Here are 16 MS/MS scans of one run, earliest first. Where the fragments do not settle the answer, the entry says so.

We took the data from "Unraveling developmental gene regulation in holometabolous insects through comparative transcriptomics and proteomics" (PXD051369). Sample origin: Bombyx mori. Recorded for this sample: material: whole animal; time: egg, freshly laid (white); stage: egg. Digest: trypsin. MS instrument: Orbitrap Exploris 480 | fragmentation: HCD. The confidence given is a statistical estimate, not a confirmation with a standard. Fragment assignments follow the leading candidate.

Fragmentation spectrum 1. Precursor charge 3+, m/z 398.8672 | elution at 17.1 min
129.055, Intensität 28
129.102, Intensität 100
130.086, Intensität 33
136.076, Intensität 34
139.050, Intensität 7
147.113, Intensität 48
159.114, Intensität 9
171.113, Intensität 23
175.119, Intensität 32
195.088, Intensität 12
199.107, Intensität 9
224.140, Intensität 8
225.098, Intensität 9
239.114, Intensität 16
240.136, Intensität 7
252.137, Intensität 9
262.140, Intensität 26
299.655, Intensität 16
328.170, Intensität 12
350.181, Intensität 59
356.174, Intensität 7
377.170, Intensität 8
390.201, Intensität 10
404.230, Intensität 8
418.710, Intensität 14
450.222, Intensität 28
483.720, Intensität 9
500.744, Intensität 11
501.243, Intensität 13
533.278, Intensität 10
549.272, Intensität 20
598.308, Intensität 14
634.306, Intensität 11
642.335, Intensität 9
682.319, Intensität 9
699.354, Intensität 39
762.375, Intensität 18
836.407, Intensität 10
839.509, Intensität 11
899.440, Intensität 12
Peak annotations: {"y1 +K": 147.113, "y2 +D": 262.140, "y3 +D": 377.170, "y6 +QTR": 762.375, "y7 +H": 899.440, "y7^2": 450.222, "y8^2 +T": 500.744, "y9^2 +P": 549.272, "y1-H2O": 129.102, "y1-NH3": 130.086, "internal QTRD": 501.243}
Proposed sequence: PPTHQTRDDK
Posterior probability: 0.99
Other contenders: none close
Mods: none; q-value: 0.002; Precursor neutral mass: 1193.580 Da

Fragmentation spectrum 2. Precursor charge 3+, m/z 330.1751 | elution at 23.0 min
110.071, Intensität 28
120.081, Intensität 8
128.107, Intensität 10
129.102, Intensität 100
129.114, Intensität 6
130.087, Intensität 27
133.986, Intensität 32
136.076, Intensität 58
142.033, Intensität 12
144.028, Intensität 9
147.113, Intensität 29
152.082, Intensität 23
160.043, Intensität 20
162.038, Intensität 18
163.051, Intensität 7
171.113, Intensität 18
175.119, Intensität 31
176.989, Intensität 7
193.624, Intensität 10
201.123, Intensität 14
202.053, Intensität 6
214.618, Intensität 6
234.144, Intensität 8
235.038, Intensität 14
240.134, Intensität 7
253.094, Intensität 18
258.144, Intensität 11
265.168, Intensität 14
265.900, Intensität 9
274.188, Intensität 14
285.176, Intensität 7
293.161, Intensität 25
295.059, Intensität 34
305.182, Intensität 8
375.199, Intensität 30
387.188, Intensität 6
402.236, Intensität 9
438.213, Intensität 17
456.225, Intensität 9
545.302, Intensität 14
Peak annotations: {"y1 +K": 147.113, "y6^2": 387.188, "y1-H2O": 129.102, "y1-NH3": 130.087, "y2-H2O": 258.144, "immonium R": 129.114}
Proposed sequence: KSPDREEK
Posterior probability: 0.25
Other contenders: KEKEYYK with an M+1 precursor 0.20
The fragments do not clearly separate these candidates.
Precursor neutral mass: 987.503 Da

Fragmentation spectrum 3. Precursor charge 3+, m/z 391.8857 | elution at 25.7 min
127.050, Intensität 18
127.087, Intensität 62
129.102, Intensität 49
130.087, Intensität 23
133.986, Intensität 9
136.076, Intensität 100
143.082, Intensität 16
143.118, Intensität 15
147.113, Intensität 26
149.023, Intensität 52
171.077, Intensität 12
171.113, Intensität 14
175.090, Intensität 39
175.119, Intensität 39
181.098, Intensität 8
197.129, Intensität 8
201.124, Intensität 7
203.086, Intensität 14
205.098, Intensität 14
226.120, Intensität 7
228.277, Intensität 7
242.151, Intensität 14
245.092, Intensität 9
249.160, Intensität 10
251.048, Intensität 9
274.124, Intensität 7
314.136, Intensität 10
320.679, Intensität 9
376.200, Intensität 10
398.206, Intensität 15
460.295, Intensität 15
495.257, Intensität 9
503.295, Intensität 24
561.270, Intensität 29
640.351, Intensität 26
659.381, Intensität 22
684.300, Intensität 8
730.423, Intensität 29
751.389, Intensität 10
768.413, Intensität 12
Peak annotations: {"y1 +K": 147.113, "y4 +GK(+57.02)A": 460.295, "y6 +AQ": 659.381, "y7 +A": 730.423, "b2 +AM": 203.086, "b3 +A": 274.124, "y1-H2O": 129.102, "y1-NH3": 130.087, "y2-NH3": 201.124, "a2": 175.090, "internal AAV": 242.151}
Proposed sequence: AMAAVAAQGK(+57.02)AK
Posterior probability: 0.70
Other contenders: none close
Precursor neutral mass: 1172.635 Da

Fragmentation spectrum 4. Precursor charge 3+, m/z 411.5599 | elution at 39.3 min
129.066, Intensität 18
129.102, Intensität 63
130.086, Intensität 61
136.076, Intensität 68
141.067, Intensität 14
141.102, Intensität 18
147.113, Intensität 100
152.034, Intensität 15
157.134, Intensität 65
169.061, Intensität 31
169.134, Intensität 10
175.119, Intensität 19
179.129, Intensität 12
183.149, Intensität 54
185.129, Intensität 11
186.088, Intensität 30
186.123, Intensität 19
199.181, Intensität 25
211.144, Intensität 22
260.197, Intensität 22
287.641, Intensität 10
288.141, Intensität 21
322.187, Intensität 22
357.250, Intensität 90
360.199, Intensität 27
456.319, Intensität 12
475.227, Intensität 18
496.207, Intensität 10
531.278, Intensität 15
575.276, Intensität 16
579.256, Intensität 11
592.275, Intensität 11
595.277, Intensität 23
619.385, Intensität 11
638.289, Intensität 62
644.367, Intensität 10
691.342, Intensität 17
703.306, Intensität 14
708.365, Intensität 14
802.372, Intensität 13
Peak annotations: {"y1 +K": 147.113, "y2 +I": 260.197, "y3 +P": 357.250, "y3^2": 179.129, "y4 +V": 456.319, "y5 +Y": 619.385, "b2 +GQ": 186.088, "y1-H2O": 129.102, "y1-NH3": 130.086, "b2-NH3": 169.061, "internal NEK(+57.02)Y": 592.275, "immonium Y": 136.076}
Proposed sequence: GQNEK(+57.02)YVPIK
Posterior probability: 0.70
Other contenders: none close
Precursor neutral mass: 1231.658 Da

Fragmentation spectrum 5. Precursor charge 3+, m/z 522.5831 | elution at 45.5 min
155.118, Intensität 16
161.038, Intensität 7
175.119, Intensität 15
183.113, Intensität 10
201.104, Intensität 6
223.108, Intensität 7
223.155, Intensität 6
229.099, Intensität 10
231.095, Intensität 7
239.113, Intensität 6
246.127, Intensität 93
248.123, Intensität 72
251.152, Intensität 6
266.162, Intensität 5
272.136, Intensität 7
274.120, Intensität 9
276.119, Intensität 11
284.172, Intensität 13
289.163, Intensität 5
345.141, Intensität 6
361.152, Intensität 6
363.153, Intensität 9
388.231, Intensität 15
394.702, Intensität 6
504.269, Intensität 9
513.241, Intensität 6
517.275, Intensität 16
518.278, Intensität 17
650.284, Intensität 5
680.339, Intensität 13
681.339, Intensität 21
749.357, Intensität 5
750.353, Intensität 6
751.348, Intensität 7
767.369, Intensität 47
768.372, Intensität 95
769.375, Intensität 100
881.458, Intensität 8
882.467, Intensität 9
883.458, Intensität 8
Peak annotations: {"y5": 650.284, "y6 +V": 749.357, "b2 +HL": 251.152, "a2": 223.155}
Proposed sequence: HLNQWHVVC(+57.02)EDK with an M+1 precursor
Posterior probability: 0.50
Other contenders: none close
Precursor neutral mass: 1564.727 Da (M+1 peak)

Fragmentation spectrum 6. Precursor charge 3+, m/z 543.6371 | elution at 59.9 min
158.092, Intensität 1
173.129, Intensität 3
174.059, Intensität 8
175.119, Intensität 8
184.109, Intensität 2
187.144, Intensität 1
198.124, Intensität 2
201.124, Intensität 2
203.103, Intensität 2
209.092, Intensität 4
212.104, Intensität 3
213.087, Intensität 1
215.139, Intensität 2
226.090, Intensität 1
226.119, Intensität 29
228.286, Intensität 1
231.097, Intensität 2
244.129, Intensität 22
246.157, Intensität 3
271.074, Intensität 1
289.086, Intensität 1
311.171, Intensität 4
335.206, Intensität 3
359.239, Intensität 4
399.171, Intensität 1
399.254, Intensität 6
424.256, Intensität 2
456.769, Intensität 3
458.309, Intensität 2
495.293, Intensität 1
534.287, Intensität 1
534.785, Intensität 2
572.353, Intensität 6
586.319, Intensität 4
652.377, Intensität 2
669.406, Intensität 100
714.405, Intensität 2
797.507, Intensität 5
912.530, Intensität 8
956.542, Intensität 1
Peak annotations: {"y5": 586.319, "y6 +K": 714.405, "y8 +EL": 956.542, "b2 +VT": 201.124, "y9-NH3^2": 534.287, "a2": 173.129, "y9-NH3^2 iso1": 534.785}
Proposed sequence: VTELTQELKPVNEK with an M+1 precursor
Posterior probability: 0.70
Other contenders: VPVGGLC(+57.02)NLNFVIAR 0.10
The fragments do not clearly separate these candidates.
Precursor neutral mass: 1627.889 Da (M+1 peak)

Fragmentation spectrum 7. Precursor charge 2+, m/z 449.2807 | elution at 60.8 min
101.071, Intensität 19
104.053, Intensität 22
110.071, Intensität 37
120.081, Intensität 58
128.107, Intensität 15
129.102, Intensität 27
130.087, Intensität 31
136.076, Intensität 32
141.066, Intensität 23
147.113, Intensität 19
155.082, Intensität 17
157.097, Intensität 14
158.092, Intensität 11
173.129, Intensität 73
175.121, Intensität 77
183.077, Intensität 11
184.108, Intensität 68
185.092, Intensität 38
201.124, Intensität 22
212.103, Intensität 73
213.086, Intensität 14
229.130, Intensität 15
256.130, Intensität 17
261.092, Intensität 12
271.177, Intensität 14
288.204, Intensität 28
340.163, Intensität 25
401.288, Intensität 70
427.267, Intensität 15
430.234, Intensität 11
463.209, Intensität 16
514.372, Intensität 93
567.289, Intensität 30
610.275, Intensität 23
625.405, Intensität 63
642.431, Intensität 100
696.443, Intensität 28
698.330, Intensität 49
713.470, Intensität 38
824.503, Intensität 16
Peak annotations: {"y1 +R": 175.121, "y2 +I": 288.204, "y3 +L": 401.288, "y4 +I": 514.372, "y5 +Q": 642.431, "y6 +A": 713.470, "b2 +TT(-18.01)": 185.092, "b3 +A": 256.130, "y1-NH3": 158.092, "y2-NH3": 271.177, "y5-NH3": 625.405, "y6-NH3": 696.443, "a2": 157.097, "internal T(-18.01)A": 155.082, "immonium Q": 101.071}
Proposed sequence: TT(-18.01)AQILIR
Posterior probability: 0.45
Other contenders: T(-18.01)TAQILIR 0.45
Too few site-determining ions to place the modification firmly.
Precursor neutral mass: 896.547 Da

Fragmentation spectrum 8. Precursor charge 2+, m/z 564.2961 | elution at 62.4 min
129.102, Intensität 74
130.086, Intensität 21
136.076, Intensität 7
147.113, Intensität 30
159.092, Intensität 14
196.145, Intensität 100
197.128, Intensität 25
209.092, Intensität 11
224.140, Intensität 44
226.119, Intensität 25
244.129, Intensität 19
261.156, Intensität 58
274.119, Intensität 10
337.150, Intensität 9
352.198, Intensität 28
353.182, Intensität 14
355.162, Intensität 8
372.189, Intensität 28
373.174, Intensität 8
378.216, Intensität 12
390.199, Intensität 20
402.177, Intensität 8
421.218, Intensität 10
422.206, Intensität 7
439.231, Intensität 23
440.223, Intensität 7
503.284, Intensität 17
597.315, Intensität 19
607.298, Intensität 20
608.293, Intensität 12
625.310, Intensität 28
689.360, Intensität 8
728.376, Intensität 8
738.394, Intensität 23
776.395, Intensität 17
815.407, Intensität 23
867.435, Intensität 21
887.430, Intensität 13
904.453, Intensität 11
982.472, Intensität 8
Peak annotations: none made
Proposed sequence: none found
Precursor neutral mass: 1126.578 Da

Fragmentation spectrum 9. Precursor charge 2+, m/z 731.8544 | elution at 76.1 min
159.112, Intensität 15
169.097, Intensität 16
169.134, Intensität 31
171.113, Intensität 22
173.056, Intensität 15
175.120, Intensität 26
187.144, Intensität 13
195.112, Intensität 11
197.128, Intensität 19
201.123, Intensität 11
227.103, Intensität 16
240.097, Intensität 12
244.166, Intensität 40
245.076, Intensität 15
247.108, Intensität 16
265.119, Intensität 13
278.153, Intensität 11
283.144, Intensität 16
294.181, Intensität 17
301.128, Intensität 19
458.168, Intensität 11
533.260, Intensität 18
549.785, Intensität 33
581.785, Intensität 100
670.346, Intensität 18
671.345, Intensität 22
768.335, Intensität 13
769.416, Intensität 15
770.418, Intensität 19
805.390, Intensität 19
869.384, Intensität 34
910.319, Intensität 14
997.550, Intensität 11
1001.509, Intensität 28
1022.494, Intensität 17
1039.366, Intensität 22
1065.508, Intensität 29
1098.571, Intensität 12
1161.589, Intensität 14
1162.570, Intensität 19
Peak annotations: {"y1 +R": 175.120, "y6": 768.335, "y7 +T": 869.384, "y9 +PV": 1065.508, "y9^2": 533.260, "y10 +P": 1162.570, "y10^2": 581.785, "b2 +LG": 171.113, "y7-CH4SO": 805.390, "y9-CH4SO": 1001.509, "y10-CH4SO^2": 549.785, "internal PPV": 294.181}
Proposed sequence: LGEPPVTMSDM(+15.99)LR with an M+1 precursor
Posterior probability: 0.55
Other contenders: LGEPPVTM(+15.99)SDMLR with an M+1 precursor 0.35
Too few site-determining ions to place the modification firmly.
Precursor neutral mass: 1461.694 Da (M+1 peak)

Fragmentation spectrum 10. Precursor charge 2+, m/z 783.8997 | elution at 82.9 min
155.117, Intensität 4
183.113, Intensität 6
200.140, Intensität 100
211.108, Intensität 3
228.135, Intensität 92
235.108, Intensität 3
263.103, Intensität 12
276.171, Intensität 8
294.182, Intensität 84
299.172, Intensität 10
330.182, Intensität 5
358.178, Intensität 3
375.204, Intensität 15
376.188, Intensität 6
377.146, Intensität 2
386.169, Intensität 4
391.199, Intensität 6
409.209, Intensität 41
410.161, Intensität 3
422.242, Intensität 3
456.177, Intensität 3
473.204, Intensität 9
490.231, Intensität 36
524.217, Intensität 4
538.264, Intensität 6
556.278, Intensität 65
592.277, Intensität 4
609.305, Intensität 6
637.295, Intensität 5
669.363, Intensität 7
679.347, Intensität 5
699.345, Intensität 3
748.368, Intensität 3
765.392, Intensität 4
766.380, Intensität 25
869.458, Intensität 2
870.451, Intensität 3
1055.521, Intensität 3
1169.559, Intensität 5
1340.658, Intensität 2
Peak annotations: {"y4": 422.242, "y6 +YN": 699.345, "y8 +GL": 869.458, "y10 +N(+0.98)A": 1055.521, "y11 +N": 1169.559, "b2 +NI": 228.135, "b3 +A": 299.172, "b2-NH3": 211.108, "b6-H2O": 609.305, "a2": 200.140, "internal LYN": 391.199}
Proposed sequence: NIAVNN(+0.98)AGLYNGFAK
Posterior probability: 0.60
Other contenders: NIAVNNAGLYN(+0.98)GFAK 0.20
Too few site-determining ions to place the modification firmly.
Precursor neutral mass: 1565.785 Da

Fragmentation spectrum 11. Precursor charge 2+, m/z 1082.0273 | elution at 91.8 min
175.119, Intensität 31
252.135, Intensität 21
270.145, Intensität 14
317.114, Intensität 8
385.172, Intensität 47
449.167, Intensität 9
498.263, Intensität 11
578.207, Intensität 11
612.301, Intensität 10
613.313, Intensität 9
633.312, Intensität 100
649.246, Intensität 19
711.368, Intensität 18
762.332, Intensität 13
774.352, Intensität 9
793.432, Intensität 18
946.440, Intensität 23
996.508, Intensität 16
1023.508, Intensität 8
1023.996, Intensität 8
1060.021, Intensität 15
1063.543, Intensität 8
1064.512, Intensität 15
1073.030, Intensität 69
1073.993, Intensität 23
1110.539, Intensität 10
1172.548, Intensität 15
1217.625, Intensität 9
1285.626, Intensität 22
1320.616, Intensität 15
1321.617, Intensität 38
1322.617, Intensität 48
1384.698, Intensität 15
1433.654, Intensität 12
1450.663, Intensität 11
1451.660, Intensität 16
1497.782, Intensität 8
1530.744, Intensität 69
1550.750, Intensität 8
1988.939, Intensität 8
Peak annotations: {"y1 +R": 175.119, "y5": 633.312, "y8 +PTD": 946.440, "y14^2": 793.432, "y17^2 +YNE": 996.508, "b3 +(+42.01)-EYN": 449.167, "b4 +E": 578.207, "b5 +A": 649.246, "b6 +L": 762.332, "b10": 1217.625, "b13 +PTD": 1530.744, "b17": 1988.939, "y10-NH3": 1172.548, "y11-NH3": 1285.626, "y12-NH3": 1384.698, "y13-NH3": 1497.782, "b2-H2O": 317.114, "precursor-H2O^2": 1073.030}
Proposed sequence: (+42.01)-EYNEALVLSRPTDTWGNR
Posterior probability: 0.40
Other contenders: none close
Precursor neutral mass: 2162.040 Da

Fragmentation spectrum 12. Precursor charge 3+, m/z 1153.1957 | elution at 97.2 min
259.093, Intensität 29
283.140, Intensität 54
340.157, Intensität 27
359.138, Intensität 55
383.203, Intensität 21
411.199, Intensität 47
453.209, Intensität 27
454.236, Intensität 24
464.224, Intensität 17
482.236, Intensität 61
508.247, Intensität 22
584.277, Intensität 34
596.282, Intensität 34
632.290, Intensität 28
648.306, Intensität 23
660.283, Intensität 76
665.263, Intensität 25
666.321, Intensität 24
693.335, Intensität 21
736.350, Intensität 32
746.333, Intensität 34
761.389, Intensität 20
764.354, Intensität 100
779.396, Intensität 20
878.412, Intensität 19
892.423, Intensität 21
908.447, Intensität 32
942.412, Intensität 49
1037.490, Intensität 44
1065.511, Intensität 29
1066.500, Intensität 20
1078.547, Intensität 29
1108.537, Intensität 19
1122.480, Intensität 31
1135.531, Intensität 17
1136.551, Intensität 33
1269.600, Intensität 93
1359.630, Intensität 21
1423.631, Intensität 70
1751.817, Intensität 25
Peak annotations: {"y14": 1269.600, "b7": 665.263, "b8 +V": 764.354, "b12": 1122.480, "b15 +PGF": 1423.631, "b8-H2O": 746.333, "b15-CH4SO": 1359.630, "a8": 736.350, "internal PGGA": 283.140, "internal PGAGGA": 411.199}
Proposed sequence: MYQGAGGVPGGM(+15.99)PGFPGGAPGAGGAAPGAGGAGPTIEEVD with an M+2 precursor
Posterior probability: 0.30
Other contenders: MYQGAGGVP(+15.99)GGMPGFPGGAPGAGGAAPGAGGAGPTIEEVD with an M+2 precursor 0.30
Too few site-determining ions to place the modification firmly.
Precursor neutral mass: 3456.565 Da (M+2 peak)

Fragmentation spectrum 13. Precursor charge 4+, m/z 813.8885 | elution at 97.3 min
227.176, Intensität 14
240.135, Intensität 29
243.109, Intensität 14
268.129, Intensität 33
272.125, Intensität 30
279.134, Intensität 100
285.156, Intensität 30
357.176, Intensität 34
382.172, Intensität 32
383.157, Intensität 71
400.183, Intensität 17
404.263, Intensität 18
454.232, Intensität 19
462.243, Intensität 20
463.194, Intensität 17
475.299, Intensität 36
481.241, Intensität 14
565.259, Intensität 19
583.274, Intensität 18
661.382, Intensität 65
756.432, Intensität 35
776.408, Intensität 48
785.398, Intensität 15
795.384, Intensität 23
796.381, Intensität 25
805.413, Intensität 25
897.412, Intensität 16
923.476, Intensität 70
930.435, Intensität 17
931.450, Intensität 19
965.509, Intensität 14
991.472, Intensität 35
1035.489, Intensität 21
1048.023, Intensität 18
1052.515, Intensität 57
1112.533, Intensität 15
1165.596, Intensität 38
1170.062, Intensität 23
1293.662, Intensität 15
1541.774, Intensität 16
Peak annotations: {"y3 +TKR": 404.263, "y4 +A": 475.299, "y5 +W": 661.382, "y6 +D": 776.408, "y7 +F": 923.476, "y7^2": 462.243, "y8 +E": 1052.515, "y9 +L": 1165.596, "y10 +Q": 1293.662, "y12 +TF": 1541.774, "y16^2": 991.472, "y17^2 +I": 1048.023, "y18^2 +E": 1112.533, "y19^2 +D": 1170.062, "b3 +QGV": 285.156, "b4 +D": 400.183, "y8-NH3": 1035.489, "b3-NH3": 268.129, "b4-H2O": 382.172, "b4-NH3": 383.157, "b5-H2O": 481.241, "b6-NH3": 583.274, "b17-H2O^2": 897.412, "internal NQ": 243.109, "internal GVD": 272.125}
Proposed sequence: QGVDVTANQDEISSHETFQLEFDWATKR with an M+1 precursor
Posterior probability: 0.98
Other contenders: none close
Mods: none; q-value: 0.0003; Precursor neutral mass: 3251.525 Da (M+1 peak)

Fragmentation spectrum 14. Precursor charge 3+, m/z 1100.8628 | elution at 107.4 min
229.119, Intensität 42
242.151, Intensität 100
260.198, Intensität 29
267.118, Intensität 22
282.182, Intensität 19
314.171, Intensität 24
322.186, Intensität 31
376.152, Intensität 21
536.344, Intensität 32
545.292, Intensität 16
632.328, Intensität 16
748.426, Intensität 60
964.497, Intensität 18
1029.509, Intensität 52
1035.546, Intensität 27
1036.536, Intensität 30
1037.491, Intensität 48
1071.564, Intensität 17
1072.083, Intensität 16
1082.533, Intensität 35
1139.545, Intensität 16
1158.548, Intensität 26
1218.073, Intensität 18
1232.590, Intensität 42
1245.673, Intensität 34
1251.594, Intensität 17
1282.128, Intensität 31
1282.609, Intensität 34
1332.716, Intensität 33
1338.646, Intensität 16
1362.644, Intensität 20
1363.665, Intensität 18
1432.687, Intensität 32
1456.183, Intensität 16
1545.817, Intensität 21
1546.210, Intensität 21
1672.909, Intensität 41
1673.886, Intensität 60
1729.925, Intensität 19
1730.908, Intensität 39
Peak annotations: {"y2 +LK": 260.198, "y4 +YI": 536.344, "y6 +PD": 748.426, "y8 +SE": 964.497, "y9 +A": 1035.546, "y11 +PI": 1245.673, "y12 +S": 1332.716, "y18^2": 1082.533, "y19^2 +N": 1139.545, "y21^2 +SV": 1232.590, "y22^2 +V": 1282.128, "y25^2 +STC(+57.02)": 1456.183, "b3 +GIA": 242.151, "internal PIA": 282.182, "internal PDY": 376.152}
Proposed sequence: GIAFSTC(+57.02)VSVNNC(+57.02)IC(+57.02)HFSPIASEPDYILK with an M+1 precursor
Posterior probability: 0.90
Other contenders: none close
Mods: carbamidomethylation on C7, carbamidomethylation on C13 and carbamidomethylation on C15; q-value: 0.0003; Precursor neutral mass: 3299.567 Da (M+1 peak)

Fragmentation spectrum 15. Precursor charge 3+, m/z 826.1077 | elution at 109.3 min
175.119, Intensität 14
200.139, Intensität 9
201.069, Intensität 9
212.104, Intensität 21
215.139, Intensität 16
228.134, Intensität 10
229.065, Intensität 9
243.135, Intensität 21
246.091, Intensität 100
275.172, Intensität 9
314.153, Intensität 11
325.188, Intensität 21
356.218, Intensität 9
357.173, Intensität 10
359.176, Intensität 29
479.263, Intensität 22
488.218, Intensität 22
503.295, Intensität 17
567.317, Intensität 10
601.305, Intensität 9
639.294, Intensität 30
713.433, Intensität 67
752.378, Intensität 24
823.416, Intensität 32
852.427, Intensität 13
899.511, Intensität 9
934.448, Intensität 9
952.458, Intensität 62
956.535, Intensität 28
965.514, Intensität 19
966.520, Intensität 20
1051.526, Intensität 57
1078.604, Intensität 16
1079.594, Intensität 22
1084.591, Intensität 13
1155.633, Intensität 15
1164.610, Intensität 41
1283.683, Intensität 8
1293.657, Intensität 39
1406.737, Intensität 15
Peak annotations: {"y1 +R": 175.119, "y5": 503.295, "y7 +PI": 713.433, "y8 +W": 899.511, "y9 +G": 956.535, "y10 +Q": 1084.591, "y11 +A": 1155.633, "y12 +Q": 1283.683, "internal PNL": 325.188, "internal LIE": 356.218, "internal PNLIE": 567.317}
Proposed sequence: EQPNLIEPTGIQAQGWPIALSGR with an M+1 precursor
Posterior probability: 0.90
Other contenders: none close
Mods: none; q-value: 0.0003; Precursor neutral mass: 2475.301 Da (M+1 peak)

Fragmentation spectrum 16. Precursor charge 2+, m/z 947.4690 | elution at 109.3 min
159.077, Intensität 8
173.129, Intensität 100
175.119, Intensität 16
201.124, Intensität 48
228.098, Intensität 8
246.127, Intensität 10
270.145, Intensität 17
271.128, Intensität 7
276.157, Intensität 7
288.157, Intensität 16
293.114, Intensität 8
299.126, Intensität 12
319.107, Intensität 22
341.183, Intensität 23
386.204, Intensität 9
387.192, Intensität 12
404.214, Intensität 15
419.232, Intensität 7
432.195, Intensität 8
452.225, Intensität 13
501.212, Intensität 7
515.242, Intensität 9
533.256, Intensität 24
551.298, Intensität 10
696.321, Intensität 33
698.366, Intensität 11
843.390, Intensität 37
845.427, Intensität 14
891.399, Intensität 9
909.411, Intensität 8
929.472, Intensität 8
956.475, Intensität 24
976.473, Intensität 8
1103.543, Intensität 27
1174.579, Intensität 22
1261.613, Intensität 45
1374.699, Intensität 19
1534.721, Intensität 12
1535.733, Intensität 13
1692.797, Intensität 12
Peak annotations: {"y2 +EK": 276.157, "y3 +Q": 404.214, "y4 +E": 533.256, "y5 +Y": 696.321, "y6 +F": 843.390, "y7 +L": 956.475, "y8 +F": 1103.543, "y9 +A": 1174.579, "y10 +S": 1261.613, "y11 +L": 1374.699, "y12 +C(+57.02)": 1534.721, "y14 +SA": 1692.797, "b2 +TV": 201.124, "b3 +S": 288.157, "y3-H2O": 386.204, "y3-NH3": 387.192, "y4-H2O": 515.242, "b3-H2O": 270.145, "b4-H2O": 341.183, "b5-H2O": 501.212, "a2": 173.129, "internal SA": 159.077, "internal YE": 293.114, "internal SAC(+57.02)": 319.107, "internal LSAF": 419.232, "internal SAC(+57.02)L": 432.195, "y12 iso1": 1535.733}
Proposed sequence: TVSAC(+57.02)LSAFLFYEQEK with an M+1 precursor
Posterior probability: 0.90
Other contenders: none close
Mods: carbamidomethylation on C5; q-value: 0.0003; Precursor neutral mass: 1892.923 Da (M+1 peak)